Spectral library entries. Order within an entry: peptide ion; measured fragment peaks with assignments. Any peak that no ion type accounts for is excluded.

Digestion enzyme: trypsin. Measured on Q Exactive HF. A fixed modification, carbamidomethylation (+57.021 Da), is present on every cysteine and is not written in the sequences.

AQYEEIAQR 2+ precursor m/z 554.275
* 86.097 <8> <imm L/I>
* 136.076 <17> <imm Y>
* 175.119 <29> <y1>
* 183.077 <40> <b2-17>
* 200.103 <65> <b2>
* 265.119 <5> <int. YE-28>
* 286.153 <5> <y2-17>
* 293.114 <7> <int. YE>
* 363.164 <5> <b3>
* 374.215 <22> <y3>
* 487.300 <17> <y4>
* 509.749 <6> <y8-18^2>
* 616.343 <33> <y5>
* 745.381 <37> <y6>
* 908.447 <100> <y7>
* 1019.487 <6> <y8-17>
Estimated confidence: 99%

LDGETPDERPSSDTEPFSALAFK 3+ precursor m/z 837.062
* 183.113 <22> <y3^2>
* 187.072 <18> <int. GE>
* 201.124 <40> <a2>
* 213.086 <12> <int. PD>
* 229.119 <53> <b2>
* 286.140 <34> <b3>
* 288.120 <19> <int. GET>
* 294.182 <40> <y2>
* 302.099 <20> <int. DGE>
* 365.221 <22> <y3>
* 387.187 <11> <a4>
* 403.145 <12> <int. DGET>
* 415.182 <13> <b4>
* 440.753 <18> <y8^2>
* 478.301 <12> <y4>
* 498.221 <19> <b5-18>
* 880.495 <61> <y8>
* 891.441 <54> <y16^2>
* 997.482 <100> <y18^2>
* 1048.004 <47> <y19^2>
* 1141.045 <40> <y21^2>
Estimated confidence: 99%